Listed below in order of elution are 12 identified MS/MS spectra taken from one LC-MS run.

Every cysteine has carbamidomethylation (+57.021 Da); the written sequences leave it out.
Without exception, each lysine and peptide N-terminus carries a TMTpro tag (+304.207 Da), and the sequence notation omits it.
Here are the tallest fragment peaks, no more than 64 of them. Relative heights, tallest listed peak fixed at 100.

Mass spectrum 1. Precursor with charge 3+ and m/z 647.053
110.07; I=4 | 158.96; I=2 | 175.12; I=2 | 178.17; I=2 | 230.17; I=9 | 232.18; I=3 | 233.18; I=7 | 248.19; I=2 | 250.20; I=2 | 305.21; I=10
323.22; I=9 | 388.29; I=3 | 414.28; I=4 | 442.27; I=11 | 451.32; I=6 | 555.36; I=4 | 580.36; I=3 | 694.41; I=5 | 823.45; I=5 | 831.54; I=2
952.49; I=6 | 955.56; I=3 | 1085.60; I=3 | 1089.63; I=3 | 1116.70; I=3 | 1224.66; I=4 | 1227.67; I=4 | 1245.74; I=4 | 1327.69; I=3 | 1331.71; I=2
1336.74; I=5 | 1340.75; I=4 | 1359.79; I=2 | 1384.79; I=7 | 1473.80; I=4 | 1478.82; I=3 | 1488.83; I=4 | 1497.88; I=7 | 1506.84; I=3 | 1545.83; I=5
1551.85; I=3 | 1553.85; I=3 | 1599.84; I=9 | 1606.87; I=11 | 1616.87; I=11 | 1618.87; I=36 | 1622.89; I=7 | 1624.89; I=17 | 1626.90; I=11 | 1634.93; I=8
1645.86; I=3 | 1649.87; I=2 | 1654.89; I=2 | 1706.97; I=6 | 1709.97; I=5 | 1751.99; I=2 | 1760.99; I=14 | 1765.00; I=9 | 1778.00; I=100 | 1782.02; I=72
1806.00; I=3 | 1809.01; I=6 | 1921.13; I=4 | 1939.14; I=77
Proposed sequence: HLKEENEK - 90%
Monoisotopic mass: 1938.1356 Da
Explained intensity: 28%
Organism: Rattus norvegicus
Fragment ions: y1 451.32, y2 580.36, y3 694.41, y4 823.45, y5 952.49, y6 1384.79, y7 1497.88, b1 442.27, b2 555.36, b4 1116.70, b5 1245.74, b6 1359.79, b7 1488.83, a1 414.28, precursor 1939.14, immonium H 110.07, tag ion 305.21

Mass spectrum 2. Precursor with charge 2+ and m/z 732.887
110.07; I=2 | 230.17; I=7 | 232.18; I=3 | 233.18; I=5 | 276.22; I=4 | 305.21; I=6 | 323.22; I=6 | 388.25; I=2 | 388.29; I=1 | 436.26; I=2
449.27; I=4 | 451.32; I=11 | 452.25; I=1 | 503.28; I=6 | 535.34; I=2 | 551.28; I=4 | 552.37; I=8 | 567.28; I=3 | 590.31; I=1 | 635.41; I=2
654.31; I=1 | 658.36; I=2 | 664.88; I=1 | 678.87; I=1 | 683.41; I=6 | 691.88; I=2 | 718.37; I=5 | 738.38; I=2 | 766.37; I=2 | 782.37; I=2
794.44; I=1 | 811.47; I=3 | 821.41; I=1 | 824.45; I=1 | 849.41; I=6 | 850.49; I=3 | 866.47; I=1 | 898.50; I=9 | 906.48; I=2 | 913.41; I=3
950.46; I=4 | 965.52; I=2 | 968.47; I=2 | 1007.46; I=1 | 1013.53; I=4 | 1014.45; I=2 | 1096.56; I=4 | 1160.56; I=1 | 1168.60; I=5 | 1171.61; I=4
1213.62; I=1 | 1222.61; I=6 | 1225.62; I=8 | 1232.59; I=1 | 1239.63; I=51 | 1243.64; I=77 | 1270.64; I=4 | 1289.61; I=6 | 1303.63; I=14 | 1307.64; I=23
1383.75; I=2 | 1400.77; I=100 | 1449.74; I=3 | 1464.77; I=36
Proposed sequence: M[+15.9949]DSQMTK - 90%
Monoisotopic mass: 1463.7609 Da
Explained intensity: 24%
Organism: Rattus norvegicus
Fragment ions: y1 451.32, y2 552.37, y3 683.41, y4 811.47, y5 898.50, y6 1013.53, b1 452.25, b2 567.28, b3 654.31, b4 782.37, b5 913.41, b6 1014.45, y2-NH3 535.34, y4-NH3 794.44, b2-CH4SO 503.28, b3-CH4SO 590.31, b4-CH4SO 718.37, b5-CH4SO 849.41, b6-CH4SO 950.46, precursor 1464.77, tag ion 305.21

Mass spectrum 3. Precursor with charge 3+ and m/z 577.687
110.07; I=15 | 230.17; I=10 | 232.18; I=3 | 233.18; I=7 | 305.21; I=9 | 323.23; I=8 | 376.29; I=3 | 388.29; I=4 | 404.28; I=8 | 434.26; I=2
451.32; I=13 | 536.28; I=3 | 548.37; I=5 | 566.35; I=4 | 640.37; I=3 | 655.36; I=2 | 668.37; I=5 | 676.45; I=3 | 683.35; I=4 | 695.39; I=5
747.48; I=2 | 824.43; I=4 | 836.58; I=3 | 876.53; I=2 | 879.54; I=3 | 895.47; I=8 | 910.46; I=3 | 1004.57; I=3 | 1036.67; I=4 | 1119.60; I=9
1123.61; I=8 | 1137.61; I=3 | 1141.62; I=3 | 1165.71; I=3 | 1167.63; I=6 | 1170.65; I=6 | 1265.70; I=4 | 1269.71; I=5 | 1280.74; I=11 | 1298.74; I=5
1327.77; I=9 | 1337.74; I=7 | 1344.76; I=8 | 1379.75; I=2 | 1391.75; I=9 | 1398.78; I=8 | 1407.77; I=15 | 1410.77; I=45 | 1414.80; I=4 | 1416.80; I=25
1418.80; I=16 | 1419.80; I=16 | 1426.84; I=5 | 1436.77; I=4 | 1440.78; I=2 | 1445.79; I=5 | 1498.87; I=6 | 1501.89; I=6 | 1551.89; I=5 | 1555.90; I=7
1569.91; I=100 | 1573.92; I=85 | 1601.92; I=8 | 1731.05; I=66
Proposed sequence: VKAEEDK - 90%
Monoisotopic mass: 1730.0396 Da
Explained intensity: 22%
Organism: Rattus norvegicus
Fragment ions: y1 451.32, y2 566.35, y3 695.39, y4 824.43, y5 895.47, y6 1327.77, b1 404.28, b2 836.58, b4 1036.67, b5 1165.71, b6 1280.74, a1 376.29, precursor 1731.05, tag ion 305.21

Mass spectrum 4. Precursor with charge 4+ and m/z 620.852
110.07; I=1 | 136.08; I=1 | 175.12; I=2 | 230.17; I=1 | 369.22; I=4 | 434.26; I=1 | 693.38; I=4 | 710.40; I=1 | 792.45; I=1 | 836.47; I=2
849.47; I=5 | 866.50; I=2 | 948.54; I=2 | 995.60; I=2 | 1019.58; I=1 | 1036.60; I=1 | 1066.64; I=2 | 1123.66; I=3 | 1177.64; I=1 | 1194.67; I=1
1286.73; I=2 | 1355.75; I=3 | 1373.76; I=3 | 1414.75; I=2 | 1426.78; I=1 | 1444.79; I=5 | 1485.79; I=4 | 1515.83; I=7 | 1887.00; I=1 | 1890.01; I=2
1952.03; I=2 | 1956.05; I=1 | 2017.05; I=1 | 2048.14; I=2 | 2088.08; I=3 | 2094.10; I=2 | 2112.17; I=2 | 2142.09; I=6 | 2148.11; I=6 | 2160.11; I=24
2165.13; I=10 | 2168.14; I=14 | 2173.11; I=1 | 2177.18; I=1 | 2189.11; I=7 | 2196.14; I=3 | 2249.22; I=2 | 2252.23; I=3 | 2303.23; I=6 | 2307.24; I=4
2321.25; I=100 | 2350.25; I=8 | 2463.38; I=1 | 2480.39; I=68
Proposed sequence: EKEAGYSAAVGVGQRPPR - 99%
Monoisotopic mass: 2479.3793 Da
Explained intensity: 39%
Organism: Rattus norvegicus
Fragment ions: y1 175.12, y3 369.22, y6 710.40, y8 866.50, y10 1036.60, y12 1194.67, y14 1414.75, y15 1485.79, b1 434.26, b3 995.60, b4 1066.64, b5 1123.66, b6 1286.73, b7 1373.76, b8 1444.79, b9 1515.83, b11(2+) 836.47, b15 2112.17, y6-NH3 693.38, y7-NH3 792.45, y8-NH3 849.47, y9-NH3 948.54, y10-NH3 1019.58, y12-NH3 1177.64, b7-H2O 1355.75, b8-H2O 1426.78, precursor 2480.39, immonium Y 136.08

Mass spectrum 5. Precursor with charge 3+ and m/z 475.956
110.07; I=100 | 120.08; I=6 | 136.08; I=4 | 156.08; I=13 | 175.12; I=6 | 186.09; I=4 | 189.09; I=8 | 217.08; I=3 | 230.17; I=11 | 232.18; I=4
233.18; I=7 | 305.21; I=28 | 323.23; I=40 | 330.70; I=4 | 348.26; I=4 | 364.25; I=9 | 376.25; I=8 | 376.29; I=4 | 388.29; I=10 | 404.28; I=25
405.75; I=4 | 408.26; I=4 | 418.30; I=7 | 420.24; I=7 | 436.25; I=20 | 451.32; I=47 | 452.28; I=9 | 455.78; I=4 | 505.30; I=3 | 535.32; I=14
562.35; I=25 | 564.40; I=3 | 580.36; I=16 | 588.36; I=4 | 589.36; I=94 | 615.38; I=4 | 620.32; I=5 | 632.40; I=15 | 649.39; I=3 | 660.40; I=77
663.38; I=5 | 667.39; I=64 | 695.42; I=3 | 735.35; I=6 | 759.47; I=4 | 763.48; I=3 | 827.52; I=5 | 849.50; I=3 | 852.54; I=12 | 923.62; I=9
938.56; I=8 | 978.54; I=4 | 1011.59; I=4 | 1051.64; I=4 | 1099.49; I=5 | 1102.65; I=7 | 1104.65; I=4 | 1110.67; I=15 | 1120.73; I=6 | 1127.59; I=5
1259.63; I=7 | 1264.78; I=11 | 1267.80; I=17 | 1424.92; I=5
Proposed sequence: VANAVSEK - 99%
Monoisotopic mass: 1424.8484 Da
Explained intensity: 47%
Fragment ions: y1 451.32, y2 580.36, y3 667.39, b1 404.28, b3 589.36, b4 660.40, b5 759.47, y2-H2O 562.35, y3-H2O 649.39, a1 376.29, a4 632.40, internal-AN 186.09, internal-SE-CO 189.09, internal-SE 217.08, tag ion 305.21

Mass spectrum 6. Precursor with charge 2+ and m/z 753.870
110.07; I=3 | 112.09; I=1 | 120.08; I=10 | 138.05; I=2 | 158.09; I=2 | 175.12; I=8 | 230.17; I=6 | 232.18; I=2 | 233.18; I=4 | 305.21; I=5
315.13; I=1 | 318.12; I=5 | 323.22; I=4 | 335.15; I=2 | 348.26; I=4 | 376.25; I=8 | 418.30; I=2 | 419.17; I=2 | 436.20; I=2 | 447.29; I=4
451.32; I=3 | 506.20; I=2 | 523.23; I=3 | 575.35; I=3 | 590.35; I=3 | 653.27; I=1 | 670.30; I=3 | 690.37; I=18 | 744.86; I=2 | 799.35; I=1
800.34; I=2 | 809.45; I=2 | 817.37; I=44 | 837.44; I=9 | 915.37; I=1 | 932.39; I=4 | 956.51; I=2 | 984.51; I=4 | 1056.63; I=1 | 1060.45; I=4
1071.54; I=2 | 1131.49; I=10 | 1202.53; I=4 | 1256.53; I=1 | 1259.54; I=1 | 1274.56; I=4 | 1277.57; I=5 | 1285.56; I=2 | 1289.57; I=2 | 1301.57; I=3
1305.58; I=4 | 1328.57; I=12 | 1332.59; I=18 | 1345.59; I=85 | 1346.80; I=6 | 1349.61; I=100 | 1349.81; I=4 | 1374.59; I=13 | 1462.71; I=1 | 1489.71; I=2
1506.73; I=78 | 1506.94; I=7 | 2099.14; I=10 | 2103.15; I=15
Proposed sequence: AAQDFFSTCR - 99%
Monoisotopic mass: 1505.7258 Da
Explained intensity: 43%
Organism: Rattus norvegicus
Fragment ions: y1 175.12, y2 335.15, y3 436.20, y4 523.23, y5 670.30, y6 817.37, y7 932.39, y8 1060.45, y9 1131.49, b1 376.25, b2 447.29, b3 575.35, b4 690.37, b5 837.44, b6 984.51, b7 1071.54, y1-NH3 158.09, y2-NH3 318.12, y3-NH3 419.17, y4-NH3 506.20, y5-NH3 653.27, y6-H2O 799.35, y6-NH3 800.34, y7-NH3 915.37, a1 348.26, a5 809.45, a6 956.51, precursor-H2O(2+) 744.86, precursor 1506.73, internal-AQD 315.13, immonium R-NH3 112.09, immonium F 120.08, tag ion 305.21

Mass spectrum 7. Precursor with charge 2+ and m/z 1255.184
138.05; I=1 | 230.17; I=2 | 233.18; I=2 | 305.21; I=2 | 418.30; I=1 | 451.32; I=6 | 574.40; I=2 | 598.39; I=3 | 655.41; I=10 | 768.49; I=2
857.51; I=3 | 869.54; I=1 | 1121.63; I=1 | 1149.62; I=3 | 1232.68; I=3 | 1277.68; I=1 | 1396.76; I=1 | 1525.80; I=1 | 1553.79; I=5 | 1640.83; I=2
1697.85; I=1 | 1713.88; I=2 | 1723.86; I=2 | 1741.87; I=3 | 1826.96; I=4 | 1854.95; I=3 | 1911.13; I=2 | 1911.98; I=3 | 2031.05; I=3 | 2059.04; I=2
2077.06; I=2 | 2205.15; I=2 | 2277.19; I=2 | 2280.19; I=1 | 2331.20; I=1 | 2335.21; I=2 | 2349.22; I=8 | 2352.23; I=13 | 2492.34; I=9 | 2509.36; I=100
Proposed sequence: IRPGEYEQFESTIGFK - 99%
Monoisotopic mass: 2508.3510 Da
Explained intensity: 78%
Organism: Rattus norvegicus
Fragment ions: y1 451.32, y2 598.39, y3 655.41, y4 768.49, y5 869.54, y8 1232.68, b1 418.30, b2 574.40, b5 857.51, b7 1149.62, b8 1277.68, b10 1553.79, b11 1640.83, b12 1741.87, b13 1854.95, b14 1911.98, b15 2059.04, b12-H2O 1723.86, a7 1121.63, a10 1525.80, a12 1713.88, a13 1826.96, a15 2031.05, precursor 2509.36, tag ion 305.21

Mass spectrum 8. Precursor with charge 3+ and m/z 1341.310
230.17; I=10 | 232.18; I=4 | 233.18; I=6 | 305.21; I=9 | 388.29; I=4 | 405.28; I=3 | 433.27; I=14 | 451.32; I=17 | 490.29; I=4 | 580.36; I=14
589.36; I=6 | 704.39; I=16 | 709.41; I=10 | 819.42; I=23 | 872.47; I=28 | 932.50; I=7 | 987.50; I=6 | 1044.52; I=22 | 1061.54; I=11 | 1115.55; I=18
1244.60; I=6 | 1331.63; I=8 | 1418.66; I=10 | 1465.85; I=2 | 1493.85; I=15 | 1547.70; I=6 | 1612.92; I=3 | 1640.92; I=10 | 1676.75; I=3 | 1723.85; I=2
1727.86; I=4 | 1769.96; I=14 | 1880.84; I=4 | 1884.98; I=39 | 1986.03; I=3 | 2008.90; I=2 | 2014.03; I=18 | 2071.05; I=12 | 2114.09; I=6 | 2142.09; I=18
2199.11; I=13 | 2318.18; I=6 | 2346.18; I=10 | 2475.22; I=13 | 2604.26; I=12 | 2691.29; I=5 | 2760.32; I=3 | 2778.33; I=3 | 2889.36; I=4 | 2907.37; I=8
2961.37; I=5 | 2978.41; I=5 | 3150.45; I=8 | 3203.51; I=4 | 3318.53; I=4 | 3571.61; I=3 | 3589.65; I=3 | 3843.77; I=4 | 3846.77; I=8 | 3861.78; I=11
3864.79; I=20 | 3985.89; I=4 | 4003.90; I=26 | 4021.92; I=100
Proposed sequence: QGVDDIEKFEDEGAGFEESSEAGDYEEK - 99%
Monoisotopic mass: 4020.9058 Da
Explained intensity: 85%
Organism: Rattus norvegicus
Fragment ions: y1 451.32, y2 580.36, y3 709.41, y4 872.47, y5 987.50, y6 1044.52, y7 1115.55, y8 1244.60, y9 1331.63, y10 1418.66, y11 1547.70, y12 1676.75, y14 1880.84, y16 2008.90, y21 2961.37, y23 3203.51, y24 3318.53, y27 3589.65, b1 433.27, b2 490.29, b3 589.36, b4 704.39, b5 819.42, b6 932.50, b7 1061.54, b8 1493.85, b9 1640.92, b10 1769.96, b11 1884.98, b12 2014.03, b13 2071.05, b14 2142.09, b15 2199.11, b16 2346.18, b17 2475.22, b18 2604.26, b19 2691.29, b20 2778.33, b21 2907.37, b22 2978.41, b24 3150.45, b27 3571.61, b20-H2O 2760.32, b21-H2O 2889.36, a1 405.28, a8 1465.85, a9 1612.92, a12 1986.03, a14 2114.09, a16 2318.18, precursor 4021.92, tag ion 305.21

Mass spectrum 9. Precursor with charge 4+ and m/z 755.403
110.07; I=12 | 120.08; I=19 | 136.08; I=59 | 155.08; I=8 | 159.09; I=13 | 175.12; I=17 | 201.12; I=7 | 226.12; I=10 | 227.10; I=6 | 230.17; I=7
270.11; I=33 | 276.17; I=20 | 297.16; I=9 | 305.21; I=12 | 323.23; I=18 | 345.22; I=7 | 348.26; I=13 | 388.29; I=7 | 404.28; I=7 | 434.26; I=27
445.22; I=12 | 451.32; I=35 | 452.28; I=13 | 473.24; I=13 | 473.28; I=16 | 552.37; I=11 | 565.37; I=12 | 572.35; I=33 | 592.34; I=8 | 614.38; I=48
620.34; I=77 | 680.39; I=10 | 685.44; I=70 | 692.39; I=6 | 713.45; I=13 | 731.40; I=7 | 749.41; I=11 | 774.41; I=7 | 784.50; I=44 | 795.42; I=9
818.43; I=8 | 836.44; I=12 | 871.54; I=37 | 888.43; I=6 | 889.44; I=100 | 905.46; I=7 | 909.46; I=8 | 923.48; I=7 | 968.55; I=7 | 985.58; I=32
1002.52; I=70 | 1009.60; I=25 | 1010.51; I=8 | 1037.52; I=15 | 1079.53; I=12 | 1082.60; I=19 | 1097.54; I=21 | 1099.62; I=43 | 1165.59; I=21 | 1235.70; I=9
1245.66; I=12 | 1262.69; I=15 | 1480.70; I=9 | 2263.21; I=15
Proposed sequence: VSGGSGSSSSPFLDLTPEPGAAVYK - 99%
Monoisotopic mass: 3017.5843 Da
Explained intensity: 28%
Fragment ions: y1 451.32, y2 614.38, y3 713.45, y7 1009.60, y9 1235.70, b1 404.28, b5 692.39, b6 749.41, b7 836.44, b8 923.48, b9 1010.51, b10 1097.54, b6-H2O 731.40, b7-H2O 818.43, b8-H2O 905.46, b10-H2O 1079.53, internal-PGA 226.12, internal-PGAA 297.16, internal-PFLD 473.24, immonium F 120.08, immonium Y 136.08, tag ion 305.21

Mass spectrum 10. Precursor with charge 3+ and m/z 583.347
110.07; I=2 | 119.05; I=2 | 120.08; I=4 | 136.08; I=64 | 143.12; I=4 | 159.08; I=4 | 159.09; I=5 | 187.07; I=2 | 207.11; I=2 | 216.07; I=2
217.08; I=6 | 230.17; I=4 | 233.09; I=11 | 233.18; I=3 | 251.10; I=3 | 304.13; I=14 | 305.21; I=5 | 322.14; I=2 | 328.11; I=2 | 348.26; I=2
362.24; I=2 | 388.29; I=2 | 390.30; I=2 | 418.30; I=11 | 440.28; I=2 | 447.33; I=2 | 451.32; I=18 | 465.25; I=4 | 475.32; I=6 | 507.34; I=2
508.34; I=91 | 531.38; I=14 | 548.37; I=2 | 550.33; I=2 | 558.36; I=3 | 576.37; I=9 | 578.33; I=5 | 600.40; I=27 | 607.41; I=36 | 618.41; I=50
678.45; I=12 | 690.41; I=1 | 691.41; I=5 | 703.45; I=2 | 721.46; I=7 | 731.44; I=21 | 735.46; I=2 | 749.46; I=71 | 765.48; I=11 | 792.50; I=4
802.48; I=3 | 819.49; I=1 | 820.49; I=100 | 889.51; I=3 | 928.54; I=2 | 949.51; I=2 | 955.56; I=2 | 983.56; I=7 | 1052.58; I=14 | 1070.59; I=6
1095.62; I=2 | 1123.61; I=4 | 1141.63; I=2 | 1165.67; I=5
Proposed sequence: LLSMAYSAVGK - 99%
Monoisotopic mass: 1747.0199 Da
Explained intensity: 85%
Organism: Rattus norvegicus
Fragment ions: y1 451.32, y2 508.34, y3 607.41, y4 678.45, y5 765.48, y6 928.54, b1 418.30, b2 531.38, b3 618.41, b4 749.46, b5 820.49, b6 983.56, b7 1070.59, b8 1141.63, b3-H2O 600.40, b4-H2O 731.44, b5-H2O 802.48, b7-H2O 1052.58, b8-H2O 1123.61, a1 390.30, a4 721.46, a5 792.50, a6 955.56, internal-SA 159.08, internal-YS-H2O 233.09, internal-YS 251.10, internal-AYS-H2O 304.13, internal-AYS 322.14, immonium Y 136.08, tag ion 305.21

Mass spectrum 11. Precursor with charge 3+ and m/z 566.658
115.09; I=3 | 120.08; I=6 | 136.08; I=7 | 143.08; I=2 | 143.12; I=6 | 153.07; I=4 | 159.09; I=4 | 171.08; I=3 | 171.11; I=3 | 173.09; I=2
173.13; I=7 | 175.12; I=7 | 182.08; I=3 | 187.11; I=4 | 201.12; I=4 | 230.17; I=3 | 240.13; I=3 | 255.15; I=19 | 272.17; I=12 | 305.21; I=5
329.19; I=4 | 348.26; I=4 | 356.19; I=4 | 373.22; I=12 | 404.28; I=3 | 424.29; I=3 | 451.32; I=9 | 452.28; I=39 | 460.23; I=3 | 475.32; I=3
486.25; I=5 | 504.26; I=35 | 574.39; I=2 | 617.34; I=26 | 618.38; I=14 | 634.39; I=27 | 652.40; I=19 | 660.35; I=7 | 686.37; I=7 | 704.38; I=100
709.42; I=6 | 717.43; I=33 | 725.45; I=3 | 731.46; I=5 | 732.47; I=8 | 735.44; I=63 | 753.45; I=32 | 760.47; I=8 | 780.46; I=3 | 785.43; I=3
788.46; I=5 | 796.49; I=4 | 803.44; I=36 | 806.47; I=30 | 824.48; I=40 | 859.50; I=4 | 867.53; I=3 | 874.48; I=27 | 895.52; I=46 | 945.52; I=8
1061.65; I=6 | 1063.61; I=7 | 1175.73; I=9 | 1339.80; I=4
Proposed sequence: FLSTAAVSLMTPR - 99%
Monoisotopic mass: 1696.9507 Da
Explained intensity: 80%
Fragment ions: y1 175.12, y2 272.17, y3 373.22, y4 504.26, y5 617.34, y6 704.38, y7 803.44, y8 874.48, y9 945.52, b1 452.28, b3 652.40, b4 753.45, b5 824.48, b6 895.52, y2-NH3 255.15, y3-NH3 356.19, y4-H2O 486.25, y6-H2O 686.37, y7-H2O 785.43, b3-H2O 634.39, b4-H2O 735.44, b5-H2O 806.47, b8-H2O 1063.61, a1 424.29, a4 725.45, a5 796.49, a6 867.53, internal-AA-CO 115.09, internal-AA 143.08, internal-AV-CO 143.12, internal-AV 171.11, internal-TA 173.09, internal-LS-CO 173.13, internal-VS 187.11, internal-LS 201.12, immonium F 120.08, tag ion 305.21

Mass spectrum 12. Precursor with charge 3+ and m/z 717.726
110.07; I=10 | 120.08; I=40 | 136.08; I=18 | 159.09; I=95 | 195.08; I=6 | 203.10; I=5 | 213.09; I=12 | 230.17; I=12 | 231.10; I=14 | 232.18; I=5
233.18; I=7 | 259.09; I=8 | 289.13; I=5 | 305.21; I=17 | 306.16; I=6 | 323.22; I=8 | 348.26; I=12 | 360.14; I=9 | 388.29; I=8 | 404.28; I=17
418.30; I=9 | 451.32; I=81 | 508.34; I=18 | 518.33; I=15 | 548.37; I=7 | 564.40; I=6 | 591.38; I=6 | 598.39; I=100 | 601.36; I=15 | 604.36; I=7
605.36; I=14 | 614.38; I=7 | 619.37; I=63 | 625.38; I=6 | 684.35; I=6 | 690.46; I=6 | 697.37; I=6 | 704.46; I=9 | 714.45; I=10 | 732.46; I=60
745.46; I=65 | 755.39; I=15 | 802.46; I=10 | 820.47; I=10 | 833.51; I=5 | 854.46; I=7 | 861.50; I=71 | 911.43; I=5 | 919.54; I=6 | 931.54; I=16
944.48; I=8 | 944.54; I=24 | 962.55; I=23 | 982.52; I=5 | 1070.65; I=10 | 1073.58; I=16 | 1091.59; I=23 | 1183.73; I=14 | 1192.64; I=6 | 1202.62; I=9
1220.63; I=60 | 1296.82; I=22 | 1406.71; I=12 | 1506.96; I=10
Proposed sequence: VNTLETEEWFFK - 99%
Monoisotopic mass: 2150.1545 Da
Explained intensity: 74%
Organism: Rattus norvegicus
Fragment ions: y1 451.32, y2 598.39, y3 745.46, y4 931.54, b1 404.28, b2 518.33, b3 619.37, b4 732.46, b5 861.50, b6 962.55, b7 1091.59, b8 1220.63, b9 1406.71, b3-H2O 601.36, b4-H2O 714.45, b6-H2O 944.54, b7-H2O 1073.58, b8-H2O 1202.62, a3 591.38, a4 704.46, a5 833.51, a8 1192.64, internal-ET-CO 203.10, internal-ET-H2O 213.09, internal-ET 231.10, internal-EE 259.09, internal-ETE 360.14, immonium F 120.08, immonium W 159.09, tag ion 305.21

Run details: This one is from Rattus norvegicus. The sample: material: hippocampus; time: aged (70 weeks old at start); tmt mix: ethanol gavage and water gavage rats; fraction: 4. Peptides were produced with trypsin as the protease. Acquisition was done on Q Exactive HF.